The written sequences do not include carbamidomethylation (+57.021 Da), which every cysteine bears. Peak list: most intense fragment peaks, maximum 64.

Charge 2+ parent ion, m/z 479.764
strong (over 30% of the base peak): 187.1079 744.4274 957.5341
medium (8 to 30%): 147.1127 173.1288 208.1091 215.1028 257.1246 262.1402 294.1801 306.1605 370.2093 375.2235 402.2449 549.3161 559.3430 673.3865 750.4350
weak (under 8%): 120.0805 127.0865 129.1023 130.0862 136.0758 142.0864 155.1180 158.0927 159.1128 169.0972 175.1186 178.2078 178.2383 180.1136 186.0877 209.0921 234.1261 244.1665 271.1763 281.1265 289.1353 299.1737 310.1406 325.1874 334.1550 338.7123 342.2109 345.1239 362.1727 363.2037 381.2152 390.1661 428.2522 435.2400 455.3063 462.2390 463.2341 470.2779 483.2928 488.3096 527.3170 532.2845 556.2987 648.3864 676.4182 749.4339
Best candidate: DVANALIDK
ID confidence: near certain, 99%
PTMs: none | Molecular formula: C41H71N11O15 | Matched intensity: 55% | Bond coverage: 7 of 8 | Organism: Trichoplusia ni | Measured neutral mass: 957.513 Da | Stretches of unproven order: D1-V2
Fragment assignments: y1-H2O at 129.1023; y1-NH3 at 130.0862; y1 at 147.1127; internal AN-CO at 158.0927; internal AN at 186.0877; a2 at 187.1079; b2 at 215.1028; internal ANA at 257.1246; y2 at 262.1402; internal NAL at 299.1737; internal ANAL at 370.2093; y3 at 375.2235; y4 at 488.3096; y5 at 559.3430; y6 at 673.3865; y7 at 744.4274

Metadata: The study's record names Spodoptera frugiperda and Trichoplusia ni. Recorded for this sample: strain: High Five; material: cells; extract: tryptic peptides, high pH reversed-phase prefractionated; method: MaxQuant Andromeda peak list, HCD FTMS. The proteins had been digested by trypsin. Peaks come from MaxQuant's processed lists, in which most multiply charged fragments are given as 1+.